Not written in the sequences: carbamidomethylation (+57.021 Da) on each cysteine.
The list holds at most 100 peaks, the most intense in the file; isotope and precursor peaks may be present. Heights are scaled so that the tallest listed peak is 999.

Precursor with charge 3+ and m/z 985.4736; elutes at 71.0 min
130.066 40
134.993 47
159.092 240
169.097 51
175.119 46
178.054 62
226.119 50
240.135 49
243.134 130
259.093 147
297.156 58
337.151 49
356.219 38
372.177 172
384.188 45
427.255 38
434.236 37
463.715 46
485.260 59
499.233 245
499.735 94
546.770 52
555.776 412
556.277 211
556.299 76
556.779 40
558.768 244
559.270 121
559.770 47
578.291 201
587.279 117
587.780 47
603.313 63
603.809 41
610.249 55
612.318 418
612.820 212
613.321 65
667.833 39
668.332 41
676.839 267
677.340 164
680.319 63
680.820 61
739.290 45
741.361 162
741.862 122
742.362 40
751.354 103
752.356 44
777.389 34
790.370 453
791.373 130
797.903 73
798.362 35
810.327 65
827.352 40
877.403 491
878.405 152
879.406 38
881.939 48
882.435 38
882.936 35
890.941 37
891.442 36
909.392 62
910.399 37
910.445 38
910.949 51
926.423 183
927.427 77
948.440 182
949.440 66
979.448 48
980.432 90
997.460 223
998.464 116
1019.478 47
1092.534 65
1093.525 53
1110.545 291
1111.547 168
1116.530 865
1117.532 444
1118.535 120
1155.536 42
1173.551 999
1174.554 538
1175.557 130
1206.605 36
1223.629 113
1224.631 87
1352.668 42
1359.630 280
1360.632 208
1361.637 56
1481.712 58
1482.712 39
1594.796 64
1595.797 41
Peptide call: QPQSGEEAVALLEELWGPAASPDGSSATR selected as M+1 (prob. 90%)
Mods: none; Chemical formula: C126H197N35O47; Explained intensity: 72%; From protein: Zinc finger protein 444 (ZNF444, Q8N0Y2); Observed mass: 2953.399 Da (M+1 peak)
Explained peaks: y1 = 175.119, y4 = 434.236, y6 = 578.291, y8 = 790.370, y9 = 877.403, y10 = 948.440, y11 = 1019.478, y12 = 1116.530, y12(2+) = 558.768, y13 = 1173.551, y13(2+) = 587.279, y14 = 1359.630, y14(2+) = 680.319, b2 = 226.119, b8 = 827.352, b9 = 926.423, b10 = 997.460, b11 = 1110.545, b12 = 1223.629, b13 = 1352.668, b14 = 1481.712, b15 = 1594.796, y13-H2O = 1155.536, b3-NH3 = 337.151, b6-NH3 = 610.249, b7-NH3 = 739.290, b8-NH3 = 810.327, b9-NH3 = 909.392, b10-H2O = 979.448, b10-NH3 = 980.432, b11-H2O = 1092.534, b12-NH3 = 1206.605, int(PA) = 169.097, int(PAA) = 240.135, int(LE) = 243.134, int(EE) = 259.093, int(GPAA) = 297.156, int(LLE) = 356.219, int(LEE) = 372.177, int(ALLE) = 427.255, int(LLEE) = 485.260, imm. W = 159.092, y12(2+) M+1 = 559.270, y12(2+) M+2 = 559.770, y13(2+) M+1 = 587.780, y14(2+) M+1 = 680.820, y8 M+1 = 791.373, y9 M+1 = 878.405, y9 M+2 = 879.406, b9-NH3 M+1 = 910.399, b9 M+1 = 927.427, y10 M+1 = 949.440, b10 M+1 = 998.464, b11 M+1 = 1111.547, y12 M+1 = 1117.532, y12 M+2 = 1118.535, y13 M+1 = 1174.554, y13 M+2 = 1175.557, b12 M+1 = 1224.631, y14 M+1 = 1360.632, y14 M+2 = 1361.637, b14 M+1 = 1482.712, b15 M+1 = 1595.797

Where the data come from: The sample comes from Homo sapiens. Sample details: strain: U2OS; material: cells; method: Q Exactive HF; fraction: F3. Proteolytic enzyme: trypsin. MS/MS fragmentation: HCD.